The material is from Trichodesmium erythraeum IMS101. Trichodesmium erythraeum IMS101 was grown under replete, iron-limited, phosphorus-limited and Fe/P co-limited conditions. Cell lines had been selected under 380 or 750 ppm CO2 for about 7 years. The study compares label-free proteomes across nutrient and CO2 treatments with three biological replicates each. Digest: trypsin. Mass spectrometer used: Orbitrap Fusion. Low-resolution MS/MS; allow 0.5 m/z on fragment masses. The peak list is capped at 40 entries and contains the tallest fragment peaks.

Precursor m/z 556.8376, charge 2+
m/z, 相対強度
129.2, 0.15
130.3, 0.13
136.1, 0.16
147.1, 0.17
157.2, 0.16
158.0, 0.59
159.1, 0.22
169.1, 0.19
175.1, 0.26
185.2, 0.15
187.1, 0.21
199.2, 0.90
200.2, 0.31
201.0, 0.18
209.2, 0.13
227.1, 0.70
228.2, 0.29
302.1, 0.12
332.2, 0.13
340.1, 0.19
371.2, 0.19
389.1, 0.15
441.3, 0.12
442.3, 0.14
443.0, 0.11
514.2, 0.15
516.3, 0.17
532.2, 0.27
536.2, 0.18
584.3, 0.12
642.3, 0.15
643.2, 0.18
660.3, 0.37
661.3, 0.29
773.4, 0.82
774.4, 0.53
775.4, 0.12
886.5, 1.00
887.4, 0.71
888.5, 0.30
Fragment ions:
y1 175.1
y4 532.2
y5 660.3
y6 773.4
y7 886.5
b2 227.1
b3 340.1
y1-17 158.0
y4-18 514.2
y5-17 643.2
b2-18 209.2
a2 199.2
y6 M+1 774.4
y7 M+1 887.4
Call: LIIIQEVER - 99%
PTMs: none | Elemental formula: C50H89N13O15 | Precursor error: +0.5 ppm | Explained intensity: 59% | Bond coverage: 5 of 8 | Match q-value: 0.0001 | Protein match: AMP-dependent synthetase and ligase (Tery_3181, Q10ZL8) | Precursor neutral mass: 1111.661 Da | Order not fixed by the main ion series: E6-E8